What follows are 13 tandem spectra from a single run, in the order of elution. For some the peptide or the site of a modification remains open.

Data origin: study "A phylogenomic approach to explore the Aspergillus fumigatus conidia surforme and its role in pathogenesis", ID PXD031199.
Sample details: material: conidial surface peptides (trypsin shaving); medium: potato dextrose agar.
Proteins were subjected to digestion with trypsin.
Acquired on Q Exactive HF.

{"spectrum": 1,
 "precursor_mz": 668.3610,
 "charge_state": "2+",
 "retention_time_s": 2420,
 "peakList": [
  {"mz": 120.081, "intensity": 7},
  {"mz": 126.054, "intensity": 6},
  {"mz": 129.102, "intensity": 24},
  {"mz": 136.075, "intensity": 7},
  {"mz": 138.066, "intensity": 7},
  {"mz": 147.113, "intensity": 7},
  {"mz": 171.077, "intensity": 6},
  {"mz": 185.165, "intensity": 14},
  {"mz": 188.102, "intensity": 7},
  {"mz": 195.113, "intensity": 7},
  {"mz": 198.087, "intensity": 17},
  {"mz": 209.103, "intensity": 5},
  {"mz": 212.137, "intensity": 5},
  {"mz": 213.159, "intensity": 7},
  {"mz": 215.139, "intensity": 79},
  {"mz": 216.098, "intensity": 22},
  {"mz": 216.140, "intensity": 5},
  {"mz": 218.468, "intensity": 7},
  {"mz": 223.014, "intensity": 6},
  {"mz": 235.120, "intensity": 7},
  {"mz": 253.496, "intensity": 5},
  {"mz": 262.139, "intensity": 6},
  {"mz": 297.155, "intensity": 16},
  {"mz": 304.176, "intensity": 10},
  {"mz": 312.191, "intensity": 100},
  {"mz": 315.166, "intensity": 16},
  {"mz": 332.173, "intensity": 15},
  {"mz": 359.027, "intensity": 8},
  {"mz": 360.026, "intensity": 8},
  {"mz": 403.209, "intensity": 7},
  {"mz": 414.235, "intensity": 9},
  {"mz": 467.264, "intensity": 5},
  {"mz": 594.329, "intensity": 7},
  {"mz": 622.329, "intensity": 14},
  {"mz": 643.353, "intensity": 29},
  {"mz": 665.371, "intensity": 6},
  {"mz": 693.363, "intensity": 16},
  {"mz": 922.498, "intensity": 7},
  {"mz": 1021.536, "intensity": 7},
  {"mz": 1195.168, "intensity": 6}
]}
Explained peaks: [(215.14, "y2"), (312.19, "y3"), (643.35, "y6"), (922.50, "y9"), (216.10, "b2"), (315.17, "b3"), (414.24, "b4"), (622.33, "b6"), (693.36, "b7"), (198.09, "b2-18"), (297.16, "b3-18"), (467.26, "b5-18"), (188.10, "a2"), (665.37, "a7"), (195.11, "PP internal"), (209.10, "AH internal"), (235.12, "PH internal"), (332.17, "PPH internal"), (403.21, "HAPP internal")]
Candidate: NTVVAHAPPHPPV (confidence 0.99)
PTMs: none
Cleavages seen: 7 of 12
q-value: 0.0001
Precursor neutral mass: 1334.707 Da
Termini: one end was not made by the enzyme

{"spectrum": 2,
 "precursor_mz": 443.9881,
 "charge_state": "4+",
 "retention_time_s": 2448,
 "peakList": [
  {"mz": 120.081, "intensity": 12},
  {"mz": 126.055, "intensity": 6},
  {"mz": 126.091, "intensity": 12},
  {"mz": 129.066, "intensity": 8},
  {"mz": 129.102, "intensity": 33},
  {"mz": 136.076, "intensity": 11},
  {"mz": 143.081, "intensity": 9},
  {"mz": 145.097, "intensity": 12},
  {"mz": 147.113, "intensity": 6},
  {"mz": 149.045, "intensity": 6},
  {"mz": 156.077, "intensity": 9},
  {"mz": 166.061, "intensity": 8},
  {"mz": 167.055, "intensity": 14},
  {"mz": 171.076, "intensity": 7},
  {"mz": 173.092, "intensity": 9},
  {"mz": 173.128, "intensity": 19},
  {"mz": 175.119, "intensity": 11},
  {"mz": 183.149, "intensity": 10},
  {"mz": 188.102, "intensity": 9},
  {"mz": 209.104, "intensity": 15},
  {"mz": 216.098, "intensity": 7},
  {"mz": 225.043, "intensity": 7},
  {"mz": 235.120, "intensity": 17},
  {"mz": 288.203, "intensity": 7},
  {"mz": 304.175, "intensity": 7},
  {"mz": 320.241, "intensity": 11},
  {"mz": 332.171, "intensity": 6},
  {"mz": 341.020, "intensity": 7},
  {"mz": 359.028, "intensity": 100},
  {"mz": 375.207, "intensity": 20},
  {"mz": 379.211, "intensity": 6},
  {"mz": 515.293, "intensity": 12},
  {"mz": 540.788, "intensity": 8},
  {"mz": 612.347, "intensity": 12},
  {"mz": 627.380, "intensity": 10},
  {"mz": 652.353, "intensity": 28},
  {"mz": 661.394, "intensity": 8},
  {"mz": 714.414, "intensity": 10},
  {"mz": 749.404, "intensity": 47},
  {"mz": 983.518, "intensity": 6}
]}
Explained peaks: [(156.08, "y1"), (652.35, "y6"), (749.40, "y7"), (375.21, "y7^2"), (983.52, "y9"), (540.79, "y10^2"), (216.10, "b2"), (188.10, "a2"), (332.17, "PPH internal"), (379.21, "VAHA internal")]
Candidate: NTVVAHAPPHPPVRGSH (confidence 0.90)
PTMs: none
Cleavages seen: 6 of 16
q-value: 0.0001
Precursor neutral mass: 1771.923 Da
Termini: one end was not made by the enzyme

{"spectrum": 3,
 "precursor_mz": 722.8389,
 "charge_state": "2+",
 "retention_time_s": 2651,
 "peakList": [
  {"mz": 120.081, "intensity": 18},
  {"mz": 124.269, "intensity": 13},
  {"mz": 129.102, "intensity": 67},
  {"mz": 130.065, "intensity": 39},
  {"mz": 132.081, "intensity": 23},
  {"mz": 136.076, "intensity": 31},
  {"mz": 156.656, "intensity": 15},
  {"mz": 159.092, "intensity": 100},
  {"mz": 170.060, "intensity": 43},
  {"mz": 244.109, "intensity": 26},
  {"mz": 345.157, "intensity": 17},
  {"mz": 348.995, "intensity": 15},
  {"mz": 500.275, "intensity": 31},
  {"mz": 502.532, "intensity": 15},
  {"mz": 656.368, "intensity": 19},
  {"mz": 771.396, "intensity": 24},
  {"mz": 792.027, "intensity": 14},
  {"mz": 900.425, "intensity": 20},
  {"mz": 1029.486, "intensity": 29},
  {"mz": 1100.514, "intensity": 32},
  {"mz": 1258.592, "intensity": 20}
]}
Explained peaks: [(500.28, "y5"), (656.37, "y6"), (771.40, "y7"), (900.43, "y8"), (1029.49, "y9"), (1100.51, "y10"), (1258.59, "y12"), (244.11, "b2"), (345.16, "b3"), (159.09, "immonium W")]
Candidate: WGTAEEDRPPSLS (confidence 0.99)
PTMs: none
Cleavages seen: 8 of 12
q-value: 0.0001
Precursor neutral mass: 1443.663 Da
Termini: one end was not made by the enzyme

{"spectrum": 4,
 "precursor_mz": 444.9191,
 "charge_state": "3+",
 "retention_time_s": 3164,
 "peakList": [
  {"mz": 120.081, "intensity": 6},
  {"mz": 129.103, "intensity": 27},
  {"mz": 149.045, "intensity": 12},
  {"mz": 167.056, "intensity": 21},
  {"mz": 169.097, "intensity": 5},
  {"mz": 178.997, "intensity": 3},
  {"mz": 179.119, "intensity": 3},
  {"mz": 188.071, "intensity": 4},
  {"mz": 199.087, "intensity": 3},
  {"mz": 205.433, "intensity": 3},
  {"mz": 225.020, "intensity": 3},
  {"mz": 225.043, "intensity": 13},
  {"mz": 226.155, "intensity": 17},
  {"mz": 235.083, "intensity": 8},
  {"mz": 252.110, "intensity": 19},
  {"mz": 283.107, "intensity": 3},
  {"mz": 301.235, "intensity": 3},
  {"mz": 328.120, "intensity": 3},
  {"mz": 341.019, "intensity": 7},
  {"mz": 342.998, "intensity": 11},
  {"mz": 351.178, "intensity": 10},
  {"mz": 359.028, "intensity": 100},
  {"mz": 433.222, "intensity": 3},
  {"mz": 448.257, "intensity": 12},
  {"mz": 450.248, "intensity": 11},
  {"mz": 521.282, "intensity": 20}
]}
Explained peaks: [(448.26, "y4"), (252.11, "b2"), (351.18, "b3"), (450.25, "b4"), (521.28, "b5"), (235.08, "b2-17"), (433.22, "b4-17"), (120.08, "immonium F")]
Candidate: NHVVAPPAVPKGF (confidence 0.90)
PTMs: none
Cleavages seen: 5 of 12
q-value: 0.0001
Precursor neutral mass: 1331.735 Da
Termini: one end was not made by the enzyme

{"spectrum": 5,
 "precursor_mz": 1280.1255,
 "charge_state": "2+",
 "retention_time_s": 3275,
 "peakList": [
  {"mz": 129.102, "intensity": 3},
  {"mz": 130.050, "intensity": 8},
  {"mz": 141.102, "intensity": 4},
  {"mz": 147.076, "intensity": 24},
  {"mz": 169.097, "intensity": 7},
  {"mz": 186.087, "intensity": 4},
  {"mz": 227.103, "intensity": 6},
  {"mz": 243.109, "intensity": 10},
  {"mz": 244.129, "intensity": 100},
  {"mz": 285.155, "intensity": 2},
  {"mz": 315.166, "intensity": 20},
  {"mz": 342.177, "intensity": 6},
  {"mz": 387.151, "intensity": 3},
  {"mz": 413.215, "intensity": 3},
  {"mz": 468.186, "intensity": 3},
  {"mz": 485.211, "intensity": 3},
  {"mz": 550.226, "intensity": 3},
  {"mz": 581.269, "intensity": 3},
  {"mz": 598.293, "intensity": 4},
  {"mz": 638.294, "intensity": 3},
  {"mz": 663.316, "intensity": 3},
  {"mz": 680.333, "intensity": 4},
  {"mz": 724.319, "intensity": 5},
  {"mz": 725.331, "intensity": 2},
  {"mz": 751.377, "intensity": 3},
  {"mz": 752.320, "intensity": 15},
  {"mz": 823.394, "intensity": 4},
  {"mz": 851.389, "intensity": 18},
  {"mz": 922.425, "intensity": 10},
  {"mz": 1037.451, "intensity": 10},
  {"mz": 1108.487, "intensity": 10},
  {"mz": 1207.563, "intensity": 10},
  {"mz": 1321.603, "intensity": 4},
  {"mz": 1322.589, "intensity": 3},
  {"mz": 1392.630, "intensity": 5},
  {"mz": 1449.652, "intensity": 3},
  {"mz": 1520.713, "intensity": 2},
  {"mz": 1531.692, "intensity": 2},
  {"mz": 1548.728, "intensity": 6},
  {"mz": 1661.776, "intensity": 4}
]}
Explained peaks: [(147.08, "y1"), (244.13, "y2"), (315.17, "y3"), (387.15, "b4"), (752.32, "b7"), (851.39, "b8"), (922.43, "b9"), (1037.45, "b10"), (1108.49, "b11"), (1207.56, "b12"), (1321.60, "b13"), (1392.63, "b14"), (1449.65, "b15"), (725.33, "b15^2"), (1548.73, "b16"), (130.05, "y1-17"), (227.10, "y2-17"), (1531.69, "b16-17"), (823.39, "a8"), (141.10, "AP-28 internal"), (169.10, "AP internal"), (186.09, "NA internal"), (243.11, "NQ internal"), (285.16, "AVN internal"), (342.18, "NQV internal"), (413.22, "ANQV internal")]
Candidate: DGVDVEHVADAVNAGVLGNANQVAPQ (confidence 0.99)
PTMs: none
Cleavages seen: 14 of 25
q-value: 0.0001
Precursor neutral mass: 2558.236 Da
Termini: one end was not made by the enzyme

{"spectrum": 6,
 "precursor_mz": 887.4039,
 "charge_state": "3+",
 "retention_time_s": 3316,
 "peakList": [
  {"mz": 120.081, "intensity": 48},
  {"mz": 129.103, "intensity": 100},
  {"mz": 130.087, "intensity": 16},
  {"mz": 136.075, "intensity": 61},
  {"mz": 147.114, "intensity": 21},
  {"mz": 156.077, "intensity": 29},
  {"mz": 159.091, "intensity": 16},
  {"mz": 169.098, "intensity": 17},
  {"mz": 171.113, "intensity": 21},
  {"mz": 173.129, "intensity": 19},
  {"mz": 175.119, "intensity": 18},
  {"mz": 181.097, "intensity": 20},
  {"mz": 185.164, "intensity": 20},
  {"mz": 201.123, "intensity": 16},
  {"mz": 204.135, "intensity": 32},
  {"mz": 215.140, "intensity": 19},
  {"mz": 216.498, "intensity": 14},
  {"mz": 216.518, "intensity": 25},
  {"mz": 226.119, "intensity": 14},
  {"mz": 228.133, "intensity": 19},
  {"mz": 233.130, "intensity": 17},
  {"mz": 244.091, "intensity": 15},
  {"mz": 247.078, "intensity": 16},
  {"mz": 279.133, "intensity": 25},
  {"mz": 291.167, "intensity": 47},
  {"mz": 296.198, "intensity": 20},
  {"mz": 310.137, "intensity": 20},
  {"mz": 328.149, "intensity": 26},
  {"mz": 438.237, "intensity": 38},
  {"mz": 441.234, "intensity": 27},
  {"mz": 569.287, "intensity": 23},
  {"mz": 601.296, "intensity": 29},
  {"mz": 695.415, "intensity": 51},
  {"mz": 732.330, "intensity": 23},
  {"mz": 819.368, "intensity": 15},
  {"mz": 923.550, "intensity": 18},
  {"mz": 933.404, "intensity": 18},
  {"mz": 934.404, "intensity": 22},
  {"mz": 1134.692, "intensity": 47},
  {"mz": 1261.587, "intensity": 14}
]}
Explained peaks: [(147.11, "y1"), (204.14, "y2"), (291.17, "y3"), (438.24, "y4"), (601.30, "y5"), (732.33, "y6"), (819.37, "y7"), (933.40, "y8"), (1261.59, "y11"), (129.10, "y1-18"), (130.09, "y1-17"), (310.14, "PTE-18 internal"), (328.15, "PTE internal"), (441.23, "PTEL internal"), (120.08, "immonium F"), (136.08, "immonium Y")]
Candidate: AAPTELQQDMDAQTNLNSMYFSGK (confidence 0.90)
PTMs: none
Cleavages seen: 9 of 23
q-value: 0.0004
Precursor neutral mass: 2659.190 Da
Termini: one end was not made by the enzyme

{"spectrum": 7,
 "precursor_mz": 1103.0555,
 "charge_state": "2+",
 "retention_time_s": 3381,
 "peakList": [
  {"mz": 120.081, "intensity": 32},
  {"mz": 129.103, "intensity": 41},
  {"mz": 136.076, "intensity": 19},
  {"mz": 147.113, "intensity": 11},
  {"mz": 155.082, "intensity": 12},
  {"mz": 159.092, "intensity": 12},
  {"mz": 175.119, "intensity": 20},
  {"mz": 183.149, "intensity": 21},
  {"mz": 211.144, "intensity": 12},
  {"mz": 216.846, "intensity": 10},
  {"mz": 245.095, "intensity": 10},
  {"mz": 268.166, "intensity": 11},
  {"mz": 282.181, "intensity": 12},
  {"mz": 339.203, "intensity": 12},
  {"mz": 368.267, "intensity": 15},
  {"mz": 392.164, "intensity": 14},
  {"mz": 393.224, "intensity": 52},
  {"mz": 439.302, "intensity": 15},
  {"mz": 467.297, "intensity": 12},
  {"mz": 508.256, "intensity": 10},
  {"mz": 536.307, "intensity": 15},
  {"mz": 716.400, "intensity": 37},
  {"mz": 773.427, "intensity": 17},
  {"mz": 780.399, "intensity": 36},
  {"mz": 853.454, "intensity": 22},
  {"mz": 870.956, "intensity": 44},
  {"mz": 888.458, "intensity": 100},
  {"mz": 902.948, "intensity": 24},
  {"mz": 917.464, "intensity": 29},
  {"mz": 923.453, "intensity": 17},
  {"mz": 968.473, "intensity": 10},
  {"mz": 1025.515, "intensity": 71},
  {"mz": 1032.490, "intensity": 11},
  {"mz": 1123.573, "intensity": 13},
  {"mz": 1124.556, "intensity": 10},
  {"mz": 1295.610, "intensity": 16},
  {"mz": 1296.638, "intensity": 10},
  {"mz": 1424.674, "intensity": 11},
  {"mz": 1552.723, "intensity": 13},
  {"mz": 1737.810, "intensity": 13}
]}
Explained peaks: [(175.12, "y1"), (393.22, "y3"), (508.26, "y4"), (923.45, "y8"), (1123.57, "y10"), (1295.61, "y12"), (1424.67, "y13"), (1552.72, "y14"), (467.30, "b5"), (439.30, "a5"), (268.17, "GPI internal"), (282.18, "PIA internal"), (339.20, "GPIA internal"), (120.08, "immonium F"), (159.09, "immonium W")]
Candidate: KGPIAWQQ(+0.98)GDTVSQTVDAFR (confidence 0.55); else KGPIAWQQGDTVSQTVDAFR as its M+1 isotope (confidence 0.30)
Either deamidation, or the instrument picked a heavier isotope.
Precursor neutral mass: 2204.096 Da

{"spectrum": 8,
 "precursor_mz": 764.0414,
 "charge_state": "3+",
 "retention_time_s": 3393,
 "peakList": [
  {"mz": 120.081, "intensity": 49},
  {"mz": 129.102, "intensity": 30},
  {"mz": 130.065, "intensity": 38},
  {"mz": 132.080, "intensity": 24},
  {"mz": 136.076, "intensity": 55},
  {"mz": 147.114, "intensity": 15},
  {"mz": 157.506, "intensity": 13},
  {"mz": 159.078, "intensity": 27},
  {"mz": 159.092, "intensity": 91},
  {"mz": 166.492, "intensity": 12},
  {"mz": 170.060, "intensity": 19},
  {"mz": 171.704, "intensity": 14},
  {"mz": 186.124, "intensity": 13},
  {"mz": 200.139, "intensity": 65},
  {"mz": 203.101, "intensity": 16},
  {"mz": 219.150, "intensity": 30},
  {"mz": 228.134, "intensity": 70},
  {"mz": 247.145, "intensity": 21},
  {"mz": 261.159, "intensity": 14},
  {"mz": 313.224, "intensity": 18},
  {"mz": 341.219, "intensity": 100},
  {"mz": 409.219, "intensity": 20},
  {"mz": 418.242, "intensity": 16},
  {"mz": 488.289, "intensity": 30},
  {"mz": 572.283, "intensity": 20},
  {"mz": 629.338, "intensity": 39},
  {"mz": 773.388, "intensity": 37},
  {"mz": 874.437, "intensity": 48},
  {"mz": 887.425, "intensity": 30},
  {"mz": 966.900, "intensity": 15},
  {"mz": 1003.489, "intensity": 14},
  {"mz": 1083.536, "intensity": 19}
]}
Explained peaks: [(418.24, "y4"), (629.34, "y6"), (773.39, "y8"), (874.44, "y9"), (1003.49, "y10"), (409.22, "b4"), (572.28, "b5"), (887.43, "b8"), (1083.54, "b10-18"), (136.08, "immonium Y"), (159.09, "immonium W")]
Candidate: ATVHYSLDLTWETGSPNGVSR (confidence 0.90)
PTMs: none
Cleavages seen: 8 of 20
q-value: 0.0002
Precursor neutral mass: 2289.102 Da
Termini: one end was not made by the enzyme

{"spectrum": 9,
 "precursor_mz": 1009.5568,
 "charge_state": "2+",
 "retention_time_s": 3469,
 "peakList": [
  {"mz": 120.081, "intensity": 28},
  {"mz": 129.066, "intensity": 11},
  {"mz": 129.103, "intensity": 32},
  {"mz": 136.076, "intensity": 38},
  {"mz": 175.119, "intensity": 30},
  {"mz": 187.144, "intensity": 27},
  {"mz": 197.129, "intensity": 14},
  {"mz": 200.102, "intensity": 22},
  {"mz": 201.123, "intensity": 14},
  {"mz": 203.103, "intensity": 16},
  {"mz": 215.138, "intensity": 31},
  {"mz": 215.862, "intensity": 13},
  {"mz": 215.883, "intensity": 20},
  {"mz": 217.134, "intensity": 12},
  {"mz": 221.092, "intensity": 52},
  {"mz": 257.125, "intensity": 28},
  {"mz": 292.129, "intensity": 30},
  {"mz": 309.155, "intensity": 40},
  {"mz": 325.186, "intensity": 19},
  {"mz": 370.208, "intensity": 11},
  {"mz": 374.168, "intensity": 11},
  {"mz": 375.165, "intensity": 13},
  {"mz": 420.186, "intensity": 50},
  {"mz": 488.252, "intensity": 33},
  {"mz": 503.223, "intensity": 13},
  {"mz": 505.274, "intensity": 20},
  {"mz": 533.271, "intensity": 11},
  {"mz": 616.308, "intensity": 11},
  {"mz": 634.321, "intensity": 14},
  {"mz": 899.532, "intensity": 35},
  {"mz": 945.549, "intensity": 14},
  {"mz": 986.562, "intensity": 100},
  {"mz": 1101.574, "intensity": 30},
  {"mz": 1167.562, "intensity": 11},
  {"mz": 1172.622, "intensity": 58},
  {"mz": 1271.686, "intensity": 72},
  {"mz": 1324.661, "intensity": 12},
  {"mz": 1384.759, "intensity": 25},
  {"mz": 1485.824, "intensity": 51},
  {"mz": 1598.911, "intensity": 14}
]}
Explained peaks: [(175.12, "y1"), (899.53, "y9"), (986.56, "y10"), (1101.57, "y11"), (1172.62, "y12"), (1271.69, "y13"), (1485.82, "y15"), (1598.91, "y16"), (221.09, "b2"), (292.13, "b3"), (420.19, "b4"), (533.27, "b5"), (634.32, "b6"), (616.31, "b6-18"), (505.27, "a5"), (129.07, "GA internal"), (187.14, "IT-28 internal"), (197.13, "IT-18 internal"), (200.10, "AQ internal"), (201.12, "IS internal"), (215.14, "IT internal"), (257.13, "GAQ internal"), (370.21, "GAQI internal"), (136.08, "immonium Y")]
Candidate: YGAQITIVADSPISGASLVR (confidence 0.90)
PTMs: none
Cleavages seen: 11 of 19
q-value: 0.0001
Precursor neutral mass: 2017.099 Da

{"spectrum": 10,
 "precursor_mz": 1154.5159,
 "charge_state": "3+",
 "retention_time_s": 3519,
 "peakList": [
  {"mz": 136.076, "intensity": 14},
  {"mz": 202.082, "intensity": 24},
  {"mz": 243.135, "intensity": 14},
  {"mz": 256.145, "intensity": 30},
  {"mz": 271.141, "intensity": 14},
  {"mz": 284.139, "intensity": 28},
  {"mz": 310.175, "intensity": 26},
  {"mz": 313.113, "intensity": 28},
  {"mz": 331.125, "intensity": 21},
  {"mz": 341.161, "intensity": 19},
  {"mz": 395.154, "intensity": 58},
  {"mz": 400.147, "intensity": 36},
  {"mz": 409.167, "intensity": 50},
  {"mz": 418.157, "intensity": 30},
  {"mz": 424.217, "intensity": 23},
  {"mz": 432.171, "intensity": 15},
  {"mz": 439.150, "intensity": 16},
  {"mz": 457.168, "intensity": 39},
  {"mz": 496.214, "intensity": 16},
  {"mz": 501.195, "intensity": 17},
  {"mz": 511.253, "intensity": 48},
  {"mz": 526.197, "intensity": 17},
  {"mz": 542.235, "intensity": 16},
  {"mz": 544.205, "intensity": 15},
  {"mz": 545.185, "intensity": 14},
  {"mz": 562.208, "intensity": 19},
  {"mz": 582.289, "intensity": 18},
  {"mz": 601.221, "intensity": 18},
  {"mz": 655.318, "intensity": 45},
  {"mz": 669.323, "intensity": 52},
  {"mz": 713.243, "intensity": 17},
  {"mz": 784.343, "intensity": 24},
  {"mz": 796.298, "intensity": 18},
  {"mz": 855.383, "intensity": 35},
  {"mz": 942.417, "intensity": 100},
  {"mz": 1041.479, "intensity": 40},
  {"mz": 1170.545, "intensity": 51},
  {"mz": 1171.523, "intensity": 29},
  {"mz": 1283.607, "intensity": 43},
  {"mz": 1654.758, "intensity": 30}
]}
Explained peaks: [(310.18, "y2"), (424.22, "y3"), (511.25, "y4"), (582.29, "y5"), (669.32, "y6"), (784.34, "y7"), (855.38, "y8"), (942.42, "y9"), (1041.48, "y10"), (1283.61, "y12"), (331.13, "b3"), (418.16, "b4"), (562.21, "b6"), (313.11, "b3-18"), (400.15, "b4-18"), (457.17, "b5-18"), (544.21, "b6-18"), (545.19, "b6-17"), (601.22, "b7-18"), (202.08, "SN internal"), (243.14, "IE internal"), (256.15, "PW-28 internal"), (271.14, "GNV internal"), (284.14, "PW internal"), (341.16, "PWG internal"), (542.24, "PWGSN internal"), (655.32, "PWGSNI internal"), (136.08, "immonium Y")]
Candidate: (+27.99)-TSNSGSGETYAGNVGNPWGSNIIEVSADSASNYK (confidence 0.35)
Precursor neutral mass: 3460.526 Da

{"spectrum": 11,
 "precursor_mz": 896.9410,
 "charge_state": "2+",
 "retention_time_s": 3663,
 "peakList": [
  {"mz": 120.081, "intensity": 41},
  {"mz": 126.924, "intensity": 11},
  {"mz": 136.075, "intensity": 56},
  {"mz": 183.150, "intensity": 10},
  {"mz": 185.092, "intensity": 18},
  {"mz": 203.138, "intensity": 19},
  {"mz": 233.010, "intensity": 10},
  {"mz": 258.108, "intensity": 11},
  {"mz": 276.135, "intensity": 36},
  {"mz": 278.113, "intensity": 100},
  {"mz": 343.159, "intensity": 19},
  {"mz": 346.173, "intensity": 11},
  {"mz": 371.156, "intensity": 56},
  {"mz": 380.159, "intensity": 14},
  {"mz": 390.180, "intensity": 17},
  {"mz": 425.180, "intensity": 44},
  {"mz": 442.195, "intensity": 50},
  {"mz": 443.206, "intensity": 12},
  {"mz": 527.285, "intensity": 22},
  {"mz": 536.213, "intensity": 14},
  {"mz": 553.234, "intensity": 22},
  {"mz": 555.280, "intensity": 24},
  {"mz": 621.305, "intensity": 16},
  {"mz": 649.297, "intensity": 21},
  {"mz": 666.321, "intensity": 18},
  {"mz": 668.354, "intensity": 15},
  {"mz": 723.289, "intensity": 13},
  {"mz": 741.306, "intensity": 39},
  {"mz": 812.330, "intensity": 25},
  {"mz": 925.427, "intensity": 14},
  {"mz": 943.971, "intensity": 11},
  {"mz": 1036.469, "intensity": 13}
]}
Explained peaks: [(203.14, "y2"), (278.11, "b2"), (425.18, "b3"), (553.23, "b4"), (666.32, "b5"), (1036.47, "b9"), (536.21, "b4-17"), (649.30, "b5-17"), (185.09, "PS internal"), (258.11, "GEA internal"), (276.14, "FQ internal"), (371.16, "PSDA internal"), (442.20, "PSGEA internal"), (120.08, "immonium F"), (136.08, "immonium Y")]
Candidate: YNFQIPSDAPSGEALLA (confidence 0.90)
PTMs: none
Cleavages seen: 6 of 16
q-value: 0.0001
Precursor neutral mass: 1791.867 Da
Termini: one end was not made by the enzyme

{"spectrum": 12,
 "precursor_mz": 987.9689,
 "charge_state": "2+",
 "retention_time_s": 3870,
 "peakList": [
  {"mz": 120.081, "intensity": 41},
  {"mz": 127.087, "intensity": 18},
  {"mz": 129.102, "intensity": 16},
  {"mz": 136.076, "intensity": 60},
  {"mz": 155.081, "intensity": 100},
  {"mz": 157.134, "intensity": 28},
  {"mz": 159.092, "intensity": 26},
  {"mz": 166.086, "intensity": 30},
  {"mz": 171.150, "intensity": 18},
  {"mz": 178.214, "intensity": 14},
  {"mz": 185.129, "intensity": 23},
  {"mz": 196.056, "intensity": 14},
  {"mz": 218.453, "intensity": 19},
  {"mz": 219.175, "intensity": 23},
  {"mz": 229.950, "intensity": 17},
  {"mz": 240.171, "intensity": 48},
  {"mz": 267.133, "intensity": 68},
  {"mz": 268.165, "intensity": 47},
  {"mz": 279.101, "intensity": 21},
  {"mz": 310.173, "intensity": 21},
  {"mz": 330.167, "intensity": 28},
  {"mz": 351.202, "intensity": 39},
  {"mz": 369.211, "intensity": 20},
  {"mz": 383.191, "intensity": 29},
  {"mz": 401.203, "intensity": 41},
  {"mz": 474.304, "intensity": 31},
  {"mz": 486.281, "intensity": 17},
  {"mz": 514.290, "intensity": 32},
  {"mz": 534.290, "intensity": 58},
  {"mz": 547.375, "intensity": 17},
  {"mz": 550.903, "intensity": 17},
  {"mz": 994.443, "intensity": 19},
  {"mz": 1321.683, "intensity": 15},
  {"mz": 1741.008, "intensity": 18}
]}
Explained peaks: [(166.09, "y1"), (267.13, "y2"), (534.29, "y5"), (185.13, "b2"), (401.20, "b4"), (514.29, "b5"), (268.17, "b3-18"), (383.19, "b4-18"), (157.13, "a2"), (127.09, "PG-28 internal"), (155.08, "PG internal"), (330.17, "LTD internal"), (369.21, "PGIT internal"), (120.08, "immonium F"), (136.08, "immonium Y")]
Candidate: ALTDLYDTVNGDYPGITF (confidence 0.90)
PTMs: none
Cleavages seen: 6 of 17
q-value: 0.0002
Precursor neutral mass: 1973.923 Da
Termini: one end was not made by the enzyme

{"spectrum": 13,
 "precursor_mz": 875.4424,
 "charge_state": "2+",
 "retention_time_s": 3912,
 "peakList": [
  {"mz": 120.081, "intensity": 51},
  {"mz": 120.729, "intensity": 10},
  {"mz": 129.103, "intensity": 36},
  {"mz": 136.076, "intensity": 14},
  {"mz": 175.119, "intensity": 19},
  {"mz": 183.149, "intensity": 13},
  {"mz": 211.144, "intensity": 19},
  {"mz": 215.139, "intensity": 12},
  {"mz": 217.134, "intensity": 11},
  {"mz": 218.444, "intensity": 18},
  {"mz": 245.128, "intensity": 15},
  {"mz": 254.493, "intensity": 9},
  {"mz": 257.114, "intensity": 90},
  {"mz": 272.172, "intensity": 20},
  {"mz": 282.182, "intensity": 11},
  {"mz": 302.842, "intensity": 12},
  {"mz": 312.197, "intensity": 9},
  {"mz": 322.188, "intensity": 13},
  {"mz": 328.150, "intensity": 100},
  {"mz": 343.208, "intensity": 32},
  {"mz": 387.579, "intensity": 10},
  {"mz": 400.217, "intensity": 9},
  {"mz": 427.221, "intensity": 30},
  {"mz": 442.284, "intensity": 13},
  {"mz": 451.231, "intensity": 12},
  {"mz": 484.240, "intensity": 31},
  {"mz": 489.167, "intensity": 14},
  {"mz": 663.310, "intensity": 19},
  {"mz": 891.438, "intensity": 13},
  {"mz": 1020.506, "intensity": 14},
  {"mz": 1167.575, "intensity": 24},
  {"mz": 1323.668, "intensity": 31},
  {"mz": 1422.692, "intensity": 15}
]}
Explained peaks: [(175.12, "y1"), (272.17, "y2"), (343.21, "y3"), (1020.51, "y9"), (1167.58, "y10"), (1323.67, "y12"), (257.11, "b2"), (328.15, "b3"), (427.22, "b4"), (484.24, "b5"), (120.08, "immonium F")]
Candidate: (+27.99)-EVAVGVFENTFSVAPR (confidence 0.90)
PTMs: formylation on the N-terminus
Cleavages seen: 9 of 15
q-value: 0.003
Precursor neutral mass: 1748.870 Da